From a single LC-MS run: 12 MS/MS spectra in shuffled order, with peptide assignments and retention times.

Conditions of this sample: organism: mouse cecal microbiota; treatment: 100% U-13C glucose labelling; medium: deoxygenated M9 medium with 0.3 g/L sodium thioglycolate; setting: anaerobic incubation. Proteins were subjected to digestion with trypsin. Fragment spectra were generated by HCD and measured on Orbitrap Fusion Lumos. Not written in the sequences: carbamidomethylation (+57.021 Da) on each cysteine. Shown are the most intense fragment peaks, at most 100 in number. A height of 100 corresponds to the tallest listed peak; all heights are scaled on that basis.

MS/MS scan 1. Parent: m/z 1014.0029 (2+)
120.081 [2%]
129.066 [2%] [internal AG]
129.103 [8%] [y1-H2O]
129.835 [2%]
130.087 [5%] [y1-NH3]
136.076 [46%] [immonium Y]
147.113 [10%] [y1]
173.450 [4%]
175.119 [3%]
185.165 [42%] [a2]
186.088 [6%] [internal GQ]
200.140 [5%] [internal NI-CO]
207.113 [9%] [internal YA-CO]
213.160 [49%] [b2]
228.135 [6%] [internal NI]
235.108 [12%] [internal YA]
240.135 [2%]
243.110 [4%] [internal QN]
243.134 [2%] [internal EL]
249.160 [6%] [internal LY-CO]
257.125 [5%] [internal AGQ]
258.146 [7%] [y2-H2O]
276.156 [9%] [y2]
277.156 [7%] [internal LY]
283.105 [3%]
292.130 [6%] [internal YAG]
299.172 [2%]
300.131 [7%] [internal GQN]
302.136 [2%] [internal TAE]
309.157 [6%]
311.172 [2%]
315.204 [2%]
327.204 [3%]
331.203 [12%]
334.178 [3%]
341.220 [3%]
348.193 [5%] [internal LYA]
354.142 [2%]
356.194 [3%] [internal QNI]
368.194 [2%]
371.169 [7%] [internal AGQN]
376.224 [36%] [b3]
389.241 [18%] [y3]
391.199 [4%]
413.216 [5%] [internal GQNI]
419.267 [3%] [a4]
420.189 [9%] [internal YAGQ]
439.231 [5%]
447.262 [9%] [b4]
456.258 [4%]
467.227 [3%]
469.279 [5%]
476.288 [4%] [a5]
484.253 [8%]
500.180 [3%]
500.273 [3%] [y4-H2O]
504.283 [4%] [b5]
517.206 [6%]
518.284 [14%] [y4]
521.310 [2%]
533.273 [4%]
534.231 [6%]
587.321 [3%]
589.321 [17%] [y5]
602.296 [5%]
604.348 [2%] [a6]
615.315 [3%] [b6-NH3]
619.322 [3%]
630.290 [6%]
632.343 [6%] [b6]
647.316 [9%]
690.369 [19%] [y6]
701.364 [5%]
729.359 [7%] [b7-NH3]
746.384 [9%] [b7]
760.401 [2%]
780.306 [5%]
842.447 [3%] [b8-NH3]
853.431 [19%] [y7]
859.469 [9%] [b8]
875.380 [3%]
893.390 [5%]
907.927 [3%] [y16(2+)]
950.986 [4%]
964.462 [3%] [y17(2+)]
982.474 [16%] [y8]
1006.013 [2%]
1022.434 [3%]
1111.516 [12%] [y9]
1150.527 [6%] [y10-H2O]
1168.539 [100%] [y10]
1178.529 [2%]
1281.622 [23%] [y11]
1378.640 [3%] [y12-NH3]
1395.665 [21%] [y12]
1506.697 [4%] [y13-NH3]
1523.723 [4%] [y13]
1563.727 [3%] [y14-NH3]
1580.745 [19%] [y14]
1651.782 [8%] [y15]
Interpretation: VLYAGQNIGEEYTAELEK (confidence 0.99)
Elution time: 57.3 minutes

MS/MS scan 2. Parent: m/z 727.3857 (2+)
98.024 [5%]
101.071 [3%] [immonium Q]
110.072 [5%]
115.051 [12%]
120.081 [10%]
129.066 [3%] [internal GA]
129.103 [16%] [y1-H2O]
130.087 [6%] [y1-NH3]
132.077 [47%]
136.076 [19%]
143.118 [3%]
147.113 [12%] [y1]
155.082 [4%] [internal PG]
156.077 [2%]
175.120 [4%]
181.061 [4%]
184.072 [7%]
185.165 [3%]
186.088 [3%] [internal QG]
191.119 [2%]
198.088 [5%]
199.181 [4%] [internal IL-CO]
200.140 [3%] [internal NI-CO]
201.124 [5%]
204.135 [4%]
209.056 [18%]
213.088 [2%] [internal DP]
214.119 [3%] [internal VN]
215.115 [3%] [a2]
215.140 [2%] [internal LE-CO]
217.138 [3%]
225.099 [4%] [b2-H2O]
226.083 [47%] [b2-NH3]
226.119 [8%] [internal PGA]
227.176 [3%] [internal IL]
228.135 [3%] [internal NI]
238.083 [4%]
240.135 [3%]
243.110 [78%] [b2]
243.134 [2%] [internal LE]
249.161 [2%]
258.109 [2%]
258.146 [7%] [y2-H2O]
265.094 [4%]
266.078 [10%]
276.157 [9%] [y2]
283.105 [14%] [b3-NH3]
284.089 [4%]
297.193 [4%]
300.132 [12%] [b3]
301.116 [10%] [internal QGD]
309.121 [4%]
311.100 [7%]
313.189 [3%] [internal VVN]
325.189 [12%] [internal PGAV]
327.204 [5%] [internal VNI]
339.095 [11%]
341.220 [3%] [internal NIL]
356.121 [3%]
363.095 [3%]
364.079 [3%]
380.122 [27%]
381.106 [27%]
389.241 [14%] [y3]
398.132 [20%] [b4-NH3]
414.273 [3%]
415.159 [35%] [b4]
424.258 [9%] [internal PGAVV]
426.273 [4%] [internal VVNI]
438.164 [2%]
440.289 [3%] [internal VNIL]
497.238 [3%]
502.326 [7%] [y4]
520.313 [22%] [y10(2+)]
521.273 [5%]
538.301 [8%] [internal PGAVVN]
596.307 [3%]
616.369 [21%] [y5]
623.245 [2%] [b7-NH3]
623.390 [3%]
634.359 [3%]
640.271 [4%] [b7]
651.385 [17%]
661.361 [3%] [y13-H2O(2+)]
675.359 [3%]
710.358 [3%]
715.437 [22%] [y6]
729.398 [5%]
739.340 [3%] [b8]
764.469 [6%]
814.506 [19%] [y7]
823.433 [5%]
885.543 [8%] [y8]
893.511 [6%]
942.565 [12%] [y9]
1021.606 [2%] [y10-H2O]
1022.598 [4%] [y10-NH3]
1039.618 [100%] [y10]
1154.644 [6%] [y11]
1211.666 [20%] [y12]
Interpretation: NQGDPGAVVNILEK (confidence 0.99)
Elution time: 46.5 minutes

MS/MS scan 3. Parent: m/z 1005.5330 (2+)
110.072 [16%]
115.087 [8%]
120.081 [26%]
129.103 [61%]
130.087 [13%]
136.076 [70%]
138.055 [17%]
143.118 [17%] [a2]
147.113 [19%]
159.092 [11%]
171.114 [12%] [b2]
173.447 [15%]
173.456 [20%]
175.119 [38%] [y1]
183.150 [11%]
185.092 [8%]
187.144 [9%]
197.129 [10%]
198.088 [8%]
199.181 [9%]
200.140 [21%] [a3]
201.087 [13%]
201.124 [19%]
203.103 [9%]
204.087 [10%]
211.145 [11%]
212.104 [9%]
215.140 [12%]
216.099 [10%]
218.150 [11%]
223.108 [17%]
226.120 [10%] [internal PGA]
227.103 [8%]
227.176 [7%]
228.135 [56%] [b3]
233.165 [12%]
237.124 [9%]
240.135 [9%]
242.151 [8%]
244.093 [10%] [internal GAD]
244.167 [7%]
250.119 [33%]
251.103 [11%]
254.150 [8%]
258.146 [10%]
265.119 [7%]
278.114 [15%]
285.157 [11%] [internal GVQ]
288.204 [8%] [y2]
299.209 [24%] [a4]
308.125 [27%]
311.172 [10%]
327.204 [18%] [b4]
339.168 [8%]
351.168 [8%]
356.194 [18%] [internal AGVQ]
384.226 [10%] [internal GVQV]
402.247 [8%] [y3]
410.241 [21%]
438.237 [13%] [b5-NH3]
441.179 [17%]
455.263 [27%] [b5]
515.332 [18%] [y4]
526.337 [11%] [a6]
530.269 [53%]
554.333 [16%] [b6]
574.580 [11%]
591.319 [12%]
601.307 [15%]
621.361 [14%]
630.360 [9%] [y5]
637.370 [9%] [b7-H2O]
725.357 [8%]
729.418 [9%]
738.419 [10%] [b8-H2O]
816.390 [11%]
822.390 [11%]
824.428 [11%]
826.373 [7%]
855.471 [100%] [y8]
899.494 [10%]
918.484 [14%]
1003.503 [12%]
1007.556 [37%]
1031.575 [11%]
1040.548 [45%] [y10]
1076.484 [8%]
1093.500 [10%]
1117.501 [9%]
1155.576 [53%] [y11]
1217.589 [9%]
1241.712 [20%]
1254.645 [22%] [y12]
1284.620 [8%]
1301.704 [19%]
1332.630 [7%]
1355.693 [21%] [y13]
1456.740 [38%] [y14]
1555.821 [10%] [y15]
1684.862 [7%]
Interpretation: VAGVQVTTVDGQPGADINIR (confidence 0.99)
Elution time: 47.6 minutes

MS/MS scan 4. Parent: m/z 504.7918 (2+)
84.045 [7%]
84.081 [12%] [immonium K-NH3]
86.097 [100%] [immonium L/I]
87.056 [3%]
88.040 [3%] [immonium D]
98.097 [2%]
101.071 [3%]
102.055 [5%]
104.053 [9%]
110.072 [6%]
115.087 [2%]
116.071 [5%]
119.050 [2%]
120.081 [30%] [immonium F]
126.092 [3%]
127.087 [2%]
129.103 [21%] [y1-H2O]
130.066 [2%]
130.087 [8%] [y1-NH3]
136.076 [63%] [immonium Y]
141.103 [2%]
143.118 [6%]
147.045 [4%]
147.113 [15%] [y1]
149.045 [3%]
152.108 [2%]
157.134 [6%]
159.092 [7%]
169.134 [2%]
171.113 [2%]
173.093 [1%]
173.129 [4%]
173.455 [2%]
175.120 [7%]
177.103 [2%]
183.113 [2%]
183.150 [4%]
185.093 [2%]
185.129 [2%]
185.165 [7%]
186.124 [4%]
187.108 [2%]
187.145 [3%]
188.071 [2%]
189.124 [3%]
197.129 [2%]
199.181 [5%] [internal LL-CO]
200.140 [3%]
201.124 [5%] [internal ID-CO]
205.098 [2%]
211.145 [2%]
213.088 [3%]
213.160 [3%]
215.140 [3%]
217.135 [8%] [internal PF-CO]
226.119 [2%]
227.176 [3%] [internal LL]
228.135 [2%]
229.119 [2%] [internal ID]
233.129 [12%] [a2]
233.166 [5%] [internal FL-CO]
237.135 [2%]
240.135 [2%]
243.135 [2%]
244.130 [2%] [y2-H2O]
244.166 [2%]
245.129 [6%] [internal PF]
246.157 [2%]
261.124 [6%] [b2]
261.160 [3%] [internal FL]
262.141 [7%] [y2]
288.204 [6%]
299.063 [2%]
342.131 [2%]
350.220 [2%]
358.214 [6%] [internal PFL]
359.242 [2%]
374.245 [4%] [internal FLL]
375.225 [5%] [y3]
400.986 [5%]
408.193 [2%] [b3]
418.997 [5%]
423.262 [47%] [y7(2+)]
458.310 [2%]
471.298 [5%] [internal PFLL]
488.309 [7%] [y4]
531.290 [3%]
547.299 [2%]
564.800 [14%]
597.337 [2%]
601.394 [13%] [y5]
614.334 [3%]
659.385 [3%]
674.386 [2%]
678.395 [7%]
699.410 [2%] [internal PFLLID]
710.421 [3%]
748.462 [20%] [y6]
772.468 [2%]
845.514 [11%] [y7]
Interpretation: YPFLLIDK (confidence 0.99)
Elution time: 57.4 minutes

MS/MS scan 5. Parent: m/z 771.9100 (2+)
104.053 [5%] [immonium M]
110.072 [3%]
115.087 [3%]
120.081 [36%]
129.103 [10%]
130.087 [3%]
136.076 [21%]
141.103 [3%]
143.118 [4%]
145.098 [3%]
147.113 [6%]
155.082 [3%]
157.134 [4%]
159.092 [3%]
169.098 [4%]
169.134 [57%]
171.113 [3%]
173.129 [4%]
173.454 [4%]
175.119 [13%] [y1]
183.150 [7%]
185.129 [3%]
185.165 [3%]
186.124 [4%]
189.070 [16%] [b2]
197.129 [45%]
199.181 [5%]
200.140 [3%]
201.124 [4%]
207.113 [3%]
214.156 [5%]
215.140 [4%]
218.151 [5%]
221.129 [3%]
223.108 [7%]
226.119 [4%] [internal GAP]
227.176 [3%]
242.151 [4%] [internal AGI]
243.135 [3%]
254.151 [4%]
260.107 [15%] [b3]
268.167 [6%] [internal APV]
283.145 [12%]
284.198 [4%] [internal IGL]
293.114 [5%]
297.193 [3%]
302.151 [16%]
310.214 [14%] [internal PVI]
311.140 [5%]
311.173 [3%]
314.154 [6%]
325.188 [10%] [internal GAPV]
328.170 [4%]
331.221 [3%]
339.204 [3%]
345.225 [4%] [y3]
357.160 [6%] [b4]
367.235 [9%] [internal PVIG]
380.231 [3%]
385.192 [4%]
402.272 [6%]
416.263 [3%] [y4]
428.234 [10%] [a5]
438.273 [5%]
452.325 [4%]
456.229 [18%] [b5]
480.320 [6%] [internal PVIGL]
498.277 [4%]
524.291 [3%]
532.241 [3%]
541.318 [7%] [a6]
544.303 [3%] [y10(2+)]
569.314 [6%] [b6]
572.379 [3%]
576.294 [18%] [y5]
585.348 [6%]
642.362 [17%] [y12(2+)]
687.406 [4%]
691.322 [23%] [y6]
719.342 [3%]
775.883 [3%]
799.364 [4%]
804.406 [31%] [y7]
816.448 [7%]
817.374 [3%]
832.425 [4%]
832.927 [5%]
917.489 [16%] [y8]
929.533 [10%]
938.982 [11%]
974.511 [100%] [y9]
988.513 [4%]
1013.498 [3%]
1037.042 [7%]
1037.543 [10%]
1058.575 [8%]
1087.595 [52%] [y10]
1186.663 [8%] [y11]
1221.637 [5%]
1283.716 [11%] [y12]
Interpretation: MGAPVIGLIDCAGIR (confidence 0.98)
Elution time: 70.3 minutes

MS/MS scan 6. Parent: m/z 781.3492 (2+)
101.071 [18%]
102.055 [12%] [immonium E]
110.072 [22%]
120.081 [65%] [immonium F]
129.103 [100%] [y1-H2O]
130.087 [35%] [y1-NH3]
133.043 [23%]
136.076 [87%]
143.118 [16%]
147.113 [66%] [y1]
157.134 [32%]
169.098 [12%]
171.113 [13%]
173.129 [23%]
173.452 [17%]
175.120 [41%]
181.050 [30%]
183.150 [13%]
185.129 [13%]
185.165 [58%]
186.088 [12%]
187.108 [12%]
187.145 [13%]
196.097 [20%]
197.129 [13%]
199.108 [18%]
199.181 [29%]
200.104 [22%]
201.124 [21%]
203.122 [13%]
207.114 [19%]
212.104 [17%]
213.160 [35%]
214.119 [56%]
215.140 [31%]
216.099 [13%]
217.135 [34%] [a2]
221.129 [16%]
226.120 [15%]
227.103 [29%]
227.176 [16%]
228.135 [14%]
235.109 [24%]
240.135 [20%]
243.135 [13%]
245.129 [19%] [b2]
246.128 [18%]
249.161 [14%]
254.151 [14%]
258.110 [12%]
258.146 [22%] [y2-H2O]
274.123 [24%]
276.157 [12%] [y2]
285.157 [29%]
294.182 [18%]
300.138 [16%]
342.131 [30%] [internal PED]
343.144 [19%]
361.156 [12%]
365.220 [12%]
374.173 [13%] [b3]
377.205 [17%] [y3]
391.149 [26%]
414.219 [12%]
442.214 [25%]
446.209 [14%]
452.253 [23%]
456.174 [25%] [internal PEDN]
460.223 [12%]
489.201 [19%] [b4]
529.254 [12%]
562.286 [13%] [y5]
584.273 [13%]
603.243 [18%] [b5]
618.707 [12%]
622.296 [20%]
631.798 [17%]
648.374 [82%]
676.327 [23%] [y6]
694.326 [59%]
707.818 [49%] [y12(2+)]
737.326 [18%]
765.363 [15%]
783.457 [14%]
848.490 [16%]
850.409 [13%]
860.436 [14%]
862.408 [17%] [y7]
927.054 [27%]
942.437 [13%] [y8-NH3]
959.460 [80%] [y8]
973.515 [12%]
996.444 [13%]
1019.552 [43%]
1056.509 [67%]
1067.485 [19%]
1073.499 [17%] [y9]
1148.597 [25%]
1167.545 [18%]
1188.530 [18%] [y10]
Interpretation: FPEDNPWNNATEK (confidence 0.99)
Elution time: 36.4 minutes

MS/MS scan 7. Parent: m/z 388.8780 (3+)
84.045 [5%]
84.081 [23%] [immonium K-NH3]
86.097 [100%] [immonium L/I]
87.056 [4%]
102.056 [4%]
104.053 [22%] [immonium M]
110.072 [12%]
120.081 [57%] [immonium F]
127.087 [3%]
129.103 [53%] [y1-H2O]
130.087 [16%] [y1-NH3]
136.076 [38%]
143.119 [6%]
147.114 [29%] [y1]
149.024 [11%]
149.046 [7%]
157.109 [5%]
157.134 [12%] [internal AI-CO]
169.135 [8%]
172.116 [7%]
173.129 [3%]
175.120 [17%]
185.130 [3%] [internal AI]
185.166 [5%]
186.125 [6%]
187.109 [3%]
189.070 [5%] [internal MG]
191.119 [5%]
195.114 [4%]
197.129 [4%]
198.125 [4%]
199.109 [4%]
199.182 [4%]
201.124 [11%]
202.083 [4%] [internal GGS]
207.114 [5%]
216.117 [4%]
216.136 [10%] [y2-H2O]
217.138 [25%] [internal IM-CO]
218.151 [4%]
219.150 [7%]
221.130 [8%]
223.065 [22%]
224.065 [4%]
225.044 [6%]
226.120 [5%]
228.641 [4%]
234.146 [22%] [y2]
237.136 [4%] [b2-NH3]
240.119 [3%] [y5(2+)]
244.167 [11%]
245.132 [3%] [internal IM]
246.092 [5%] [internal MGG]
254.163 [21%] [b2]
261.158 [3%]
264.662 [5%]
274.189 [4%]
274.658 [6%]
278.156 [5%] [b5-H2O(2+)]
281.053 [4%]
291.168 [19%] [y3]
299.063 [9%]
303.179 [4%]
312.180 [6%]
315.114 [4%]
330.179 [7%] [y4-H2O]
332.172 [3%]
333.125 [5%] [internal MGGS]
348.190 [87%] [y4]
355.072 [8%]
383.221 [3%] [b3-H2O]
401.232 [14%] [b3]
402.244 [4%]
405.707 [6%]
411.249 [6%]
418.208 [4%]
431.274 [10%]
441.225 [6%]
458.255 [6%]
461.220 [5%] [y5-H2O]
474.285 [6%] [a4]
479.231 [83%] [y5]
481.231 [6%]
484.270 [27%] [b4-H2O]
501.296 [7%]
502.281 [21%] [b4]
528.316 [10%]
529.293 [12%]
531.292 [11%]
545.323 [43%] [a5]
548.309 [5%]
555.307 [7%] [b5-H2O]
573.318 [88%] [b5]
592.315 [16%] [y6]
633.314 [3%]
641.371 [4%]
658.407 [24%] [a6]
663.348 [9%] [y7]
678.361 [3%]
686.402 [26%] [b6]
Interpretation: RPFTAIMGGSK (confidence 0.99)
Elution time: 18.8 minutes

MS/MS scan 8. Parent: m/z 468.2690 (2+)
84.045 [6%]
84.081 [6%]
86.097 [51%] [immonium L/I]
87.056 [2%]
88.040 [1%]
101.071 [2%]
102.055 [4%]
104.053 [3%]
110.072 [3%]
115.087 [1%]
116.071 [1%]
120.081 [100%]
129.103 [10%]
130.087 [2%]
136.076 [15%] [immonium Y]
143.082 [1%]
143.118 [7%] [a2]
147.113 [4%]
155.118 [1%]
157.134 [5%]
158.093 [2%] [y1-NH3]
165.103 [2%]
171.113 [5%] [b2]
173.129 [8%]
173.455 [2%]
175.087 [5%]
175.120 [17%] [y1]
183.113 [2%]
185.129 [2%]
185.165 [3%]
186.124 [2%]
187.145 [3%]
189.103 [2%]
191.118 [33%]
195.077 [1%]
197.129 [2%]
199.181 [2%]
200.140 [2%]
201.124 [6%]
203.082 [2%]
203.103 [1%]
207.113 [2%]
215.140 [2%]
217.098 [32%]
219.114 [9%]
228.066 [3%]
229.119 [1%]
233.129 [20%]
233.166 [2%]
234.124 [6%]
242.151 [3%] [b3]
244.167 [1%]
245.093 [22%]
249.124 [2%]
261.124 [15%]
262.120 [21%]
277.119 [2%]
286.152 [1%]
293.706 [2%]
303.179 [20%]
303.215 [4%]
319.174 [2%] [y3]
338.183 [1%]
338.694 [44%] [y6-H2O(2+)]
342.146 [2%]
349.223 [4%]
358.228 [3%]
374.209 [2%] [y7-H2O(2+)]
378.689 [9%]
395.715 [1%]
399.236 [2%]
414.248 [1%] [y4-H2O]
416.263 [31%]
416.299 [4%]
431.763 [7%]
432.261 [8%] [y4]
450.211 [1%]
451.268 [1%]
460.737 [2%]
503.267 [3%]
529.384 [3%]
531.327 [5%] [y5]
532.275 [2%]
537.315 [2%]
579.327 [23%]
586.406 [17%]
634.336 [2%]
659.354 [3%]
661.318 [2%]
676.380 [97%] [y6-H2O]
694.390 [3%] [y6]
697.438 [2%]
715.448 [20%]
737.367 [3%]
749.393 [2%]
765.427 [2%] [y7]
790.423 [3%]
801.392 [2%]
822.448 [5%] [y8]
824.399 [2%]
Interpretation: IGAYVIGSR (confidence 0.99)
Probably mixed in: AFEGLLKR (2+, m/z 467.28): b2 219.114, y2 303.215, y3 416.299, y4 529.384, y5 586.406, y6 715.448
Elution time: 22.5 minutes

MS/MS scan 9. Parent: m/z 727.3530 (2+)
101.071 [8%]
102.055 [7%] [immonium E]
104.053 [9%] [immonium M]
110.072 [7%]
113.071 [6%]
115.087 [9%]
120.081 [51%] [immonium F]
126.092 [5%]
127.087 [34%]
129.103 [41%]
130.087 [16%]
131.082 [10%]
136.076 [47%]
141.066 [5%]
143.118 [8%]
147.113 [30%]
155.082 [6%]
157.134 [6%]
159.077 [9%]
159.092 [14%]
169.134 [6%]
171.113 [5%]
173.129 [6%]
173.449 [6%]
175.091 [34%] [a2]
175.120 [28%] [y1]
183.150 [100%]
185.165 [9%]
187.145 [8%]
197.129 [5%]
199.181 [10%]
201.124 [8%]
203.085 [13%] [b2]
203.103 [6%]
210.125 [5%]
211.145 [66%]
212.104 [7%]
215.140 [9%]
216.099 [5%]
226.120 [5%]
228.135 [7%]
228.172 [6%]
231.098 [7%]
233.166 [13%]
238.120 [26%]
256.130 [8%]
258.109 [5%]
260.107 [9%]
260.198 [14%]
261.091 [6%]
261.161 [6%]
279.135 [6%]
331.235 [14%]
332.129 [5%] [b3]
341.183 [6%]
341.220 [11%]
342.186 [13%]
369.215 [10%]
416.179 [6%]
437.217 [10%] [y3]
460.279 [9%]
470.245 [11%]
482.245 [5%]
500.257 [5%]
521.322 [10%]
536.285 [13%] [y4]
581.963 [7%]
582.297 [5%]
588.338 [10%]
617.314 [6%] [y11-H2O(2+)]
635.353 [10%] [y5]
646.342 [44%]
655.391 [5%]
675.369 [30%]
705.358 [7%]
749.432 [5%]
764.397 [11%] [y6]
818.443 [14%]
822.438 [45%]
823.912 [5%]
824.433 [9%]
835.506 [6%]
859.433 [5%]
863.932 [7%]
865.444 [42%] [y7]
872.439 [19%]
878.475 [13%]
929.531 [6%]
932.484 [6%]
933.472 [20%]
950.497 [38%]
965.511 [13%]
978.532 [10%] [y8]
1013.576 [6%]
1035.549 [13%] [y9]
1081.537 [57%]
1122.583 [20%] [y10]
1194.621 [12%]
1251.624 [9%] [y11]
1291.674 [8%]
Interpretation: AMESGITEVVFDR (confidence 0.99)
Elution time: 55.2 minutes

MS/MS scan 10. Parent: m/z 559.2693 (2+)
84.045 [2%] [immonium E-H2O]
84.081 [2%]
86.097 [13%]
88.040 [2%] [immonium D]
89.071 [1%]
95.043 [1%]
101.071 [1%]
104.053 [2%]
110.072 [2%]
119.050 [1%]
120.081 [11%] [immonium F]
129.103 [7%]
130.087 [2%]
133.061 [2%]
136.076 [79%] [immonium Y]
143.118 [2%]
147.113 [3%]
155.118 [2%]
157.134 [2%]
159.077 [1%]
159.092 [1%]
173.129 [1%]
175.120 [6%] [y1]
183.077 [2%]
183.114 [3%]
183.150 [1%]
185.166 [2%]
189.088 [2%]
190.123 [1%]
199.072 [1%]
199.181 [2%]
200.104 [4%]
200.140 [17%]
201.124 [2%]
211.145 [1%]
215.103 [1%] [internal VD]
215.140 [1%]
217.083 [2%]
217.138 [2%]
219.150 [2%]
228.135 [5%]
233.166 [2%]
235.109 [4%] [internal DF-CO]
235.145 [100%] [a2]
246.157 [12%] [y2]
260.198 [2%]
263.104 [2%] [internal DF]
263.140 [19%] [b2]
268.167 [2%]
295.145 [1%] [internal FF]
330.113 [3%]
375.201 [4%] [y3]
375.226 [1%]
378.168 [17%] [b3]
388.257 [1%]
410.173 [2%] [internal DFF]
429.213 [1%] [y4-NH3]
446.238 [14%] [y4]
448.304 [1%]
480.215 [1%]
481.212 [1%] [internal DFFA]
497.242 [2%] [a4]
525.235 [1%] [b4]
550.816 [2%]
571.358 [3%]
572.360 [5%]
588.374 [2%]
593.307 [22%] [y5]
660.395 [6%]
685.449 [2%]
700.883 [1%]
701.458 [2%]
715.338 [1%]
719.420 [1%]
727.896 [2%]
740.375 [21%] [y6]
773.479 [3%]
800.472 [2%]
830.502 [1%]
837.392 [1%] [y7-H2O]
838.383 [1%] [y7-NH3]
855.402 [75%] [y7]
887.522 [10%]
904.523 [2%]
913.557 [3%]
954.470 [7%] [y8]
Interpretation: YVDFFAEAR (confidence 0.99)
Probably mixed in: NLGELSLQLK (2+, m/z 557.83): y1 147.113, b2 228.135, y2 260.198, y3 388.257, y5 588.374, y6 701.458, y7 830.502, y8 887.522
Elution time: 49.4 minutes

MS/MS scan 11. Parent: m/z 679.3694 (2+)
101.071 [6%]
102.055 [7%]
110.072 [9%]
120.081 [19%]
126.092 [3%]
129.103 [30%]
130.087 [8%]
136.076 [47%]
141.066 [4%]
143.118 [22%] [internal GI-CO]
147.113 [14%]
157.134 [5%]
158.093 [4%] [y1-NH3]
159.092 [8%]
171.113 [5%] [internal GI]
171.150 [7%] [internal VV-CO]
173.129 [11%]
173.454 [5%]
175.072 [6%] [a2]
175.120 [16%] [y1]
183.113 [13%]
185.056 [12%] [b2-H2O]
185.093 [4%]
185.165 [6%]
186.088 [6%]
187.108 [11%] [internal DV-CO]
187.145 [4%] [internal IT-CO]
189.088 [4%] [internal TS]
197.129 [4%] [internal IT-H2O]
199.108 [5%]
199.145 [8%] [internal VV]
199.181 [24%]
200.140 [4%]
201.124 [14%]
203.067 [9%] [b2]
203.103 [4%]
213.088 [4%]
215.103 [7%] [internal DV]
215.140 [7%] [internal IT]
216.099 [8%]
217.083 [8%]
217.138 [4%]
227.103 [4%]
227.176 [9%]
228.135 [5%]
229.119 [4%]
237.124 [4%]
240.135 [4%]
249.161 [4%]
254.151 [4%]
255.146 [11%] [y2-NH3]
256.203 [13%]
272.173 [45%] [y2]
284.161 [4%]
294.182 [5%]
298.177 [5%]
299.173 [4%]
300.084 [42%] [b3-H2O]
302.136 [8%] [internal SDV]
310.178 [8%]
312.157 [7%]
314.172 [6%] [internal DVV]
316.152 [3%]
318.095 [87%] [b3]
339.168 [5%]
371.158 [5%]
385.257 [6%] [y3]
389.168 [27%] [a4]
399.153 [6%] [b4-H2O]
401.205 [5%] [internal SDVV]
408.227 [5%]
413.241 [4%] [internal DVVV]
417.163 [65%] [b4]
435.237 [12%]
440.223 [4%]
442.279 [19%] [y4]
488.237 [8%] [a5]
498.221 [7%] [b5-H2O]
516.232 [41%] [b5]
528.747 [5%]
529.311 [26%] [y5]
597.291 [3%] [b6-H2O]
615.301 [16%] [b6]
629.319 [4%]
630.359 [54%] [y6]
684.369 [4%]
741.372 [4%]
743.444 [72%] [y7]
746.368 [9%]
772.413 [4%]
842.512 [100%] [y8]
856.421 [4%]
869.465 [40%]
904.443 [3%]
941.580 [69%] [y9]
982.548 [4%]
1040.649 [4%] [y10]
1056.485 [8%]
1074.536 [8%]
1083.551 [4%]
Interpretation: DSDVVVITSGIPR (confidence 0.99)
Elution time: 48.2 minutes

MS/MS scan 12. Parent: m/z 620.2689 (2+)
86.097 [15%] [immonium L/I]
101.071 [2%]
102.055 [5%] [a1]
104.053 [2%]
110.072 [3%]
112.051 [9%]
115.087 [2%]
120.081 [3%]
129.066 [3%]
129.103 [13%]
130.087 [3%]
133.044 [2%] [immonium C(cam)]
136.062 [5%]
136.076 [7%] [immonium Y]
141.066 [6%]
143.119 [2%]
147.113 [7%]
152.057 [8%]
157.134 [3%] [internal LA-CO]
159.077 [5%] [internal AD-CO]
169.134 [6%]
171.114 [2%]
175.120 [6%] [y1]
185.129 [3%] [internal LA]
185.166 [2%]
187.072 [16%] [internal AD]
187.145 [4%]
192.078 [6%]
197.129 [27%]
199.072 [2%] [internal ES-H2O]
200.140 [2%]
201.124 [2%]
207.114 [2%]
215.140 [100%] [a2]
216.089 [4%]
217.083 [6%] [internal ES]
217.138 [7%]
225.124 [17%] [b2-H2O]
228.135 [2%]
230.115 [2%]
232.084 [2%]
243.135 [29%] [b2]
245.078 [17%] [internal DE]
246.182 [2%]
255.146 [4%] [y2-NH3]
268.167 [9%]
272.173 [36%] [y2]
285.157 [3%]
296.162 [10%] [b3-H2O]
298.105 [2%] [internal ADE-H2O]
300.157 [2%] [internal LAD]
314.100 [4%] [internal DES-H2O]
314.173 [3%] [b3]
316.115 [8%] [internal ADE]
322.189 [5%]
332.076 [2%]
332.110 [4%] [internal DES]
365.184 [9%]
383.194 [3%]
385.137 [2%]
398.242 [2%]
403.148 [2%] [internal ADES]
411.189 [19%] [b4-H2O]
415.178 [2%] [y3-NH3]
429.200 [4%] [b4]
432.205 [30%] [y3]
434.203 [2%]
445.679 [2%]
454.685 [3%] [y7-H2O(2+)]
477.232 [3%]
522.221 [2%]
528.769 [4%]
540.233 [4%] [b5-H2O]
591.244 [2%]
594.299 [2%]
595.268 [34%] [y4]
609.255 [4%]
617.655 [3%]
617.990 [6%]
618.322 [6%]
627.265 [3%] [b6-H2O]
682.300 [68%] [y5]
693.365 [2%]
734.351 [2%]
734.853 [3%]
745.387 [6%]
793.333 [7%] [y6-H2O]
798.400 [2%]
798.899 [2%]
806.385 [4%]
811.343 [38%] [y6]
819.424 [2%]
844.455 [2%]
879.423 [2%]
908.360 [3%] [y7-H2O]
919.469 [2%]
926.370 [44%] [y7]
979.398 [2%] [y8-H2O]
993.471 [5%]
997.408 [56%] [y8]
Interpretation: ELADESYCPR (confidence 0.99)
Elution time: 17.5 minutes